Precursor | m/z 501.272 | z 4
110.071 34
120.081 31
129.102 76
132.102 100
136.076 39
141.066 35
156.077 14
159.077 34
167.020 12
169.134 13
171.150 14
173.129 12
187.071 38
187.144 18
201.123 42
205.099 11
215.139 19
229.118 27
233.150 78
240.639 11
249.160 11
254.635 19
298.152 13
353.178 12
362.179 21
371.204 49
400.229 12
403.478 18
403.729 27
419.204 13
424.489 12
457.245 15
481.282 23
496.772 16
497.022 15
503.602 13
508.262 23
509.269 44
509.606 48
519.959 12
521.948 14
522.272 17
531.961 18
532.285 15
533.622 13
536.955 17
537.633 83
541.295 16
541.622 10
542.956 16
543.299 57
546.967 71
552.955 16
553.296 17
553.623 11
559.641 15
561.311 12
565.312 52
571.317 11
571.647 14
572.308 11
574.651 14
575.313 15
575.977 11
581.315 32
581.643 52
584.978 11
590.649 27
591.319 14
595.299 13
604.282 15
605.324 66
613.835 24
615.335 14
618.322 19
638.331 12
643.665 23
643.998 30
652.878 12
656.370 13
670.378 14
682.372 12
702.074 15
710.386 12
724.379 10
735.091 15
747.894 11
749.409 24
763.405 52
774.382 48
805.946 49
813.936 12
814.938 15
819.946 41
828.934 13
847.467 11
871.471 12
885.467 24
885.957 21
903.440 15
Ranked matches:
1) RVDHSQNQKRLYIMTL (99%)
Mods: none; Formula: C86H144N28O25S; Theoretical neutral mass: 2001.0578 Da; Matched intensity: 33%; Bonds covered: 9 of 15; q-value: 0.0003; Protein match: N-alpha-acetyltransferase 50 (NAA50, Q9GZZ1); Observed mass: 2001.059 Da; Stretches of unproven order: R1-D3, Q8-Y12
Fragment ions: 110.071 (immonium H), 120.081 (b2-NH3++), 132.102 (y1), 136.076 (immonium Y), 215.139 (y2-H2O), 233.150 (y2), 254.635 (b4++), 298.152 (b5++), 353.178 (b6-H2O++), 362.179 (b6++), 371.204 (b3), 419.204 (b7++), 496.772 (parent-H2O++++), 497.022 (parent-NH3++++), 508.262 (b4), 509.269 (b12+++), 509.606 (b12+++ M+1), 546.967 (b13+++), 590.649 (b14+++), 595.299 (b5), 763.405 (b12++), 819.946 (b13++), 885.467 (b14++)

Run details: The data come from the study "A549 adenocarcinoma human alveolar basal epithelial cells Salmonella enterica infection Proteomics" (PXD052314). Species listed for the study: Escherichia coli and Homo sapiens. Recorded for this sample: strain: A549; material: cells. Peptides analyzed as is, no protease digest. How were the spectra acquired? On Orbitrap Exploris 480, using HCD.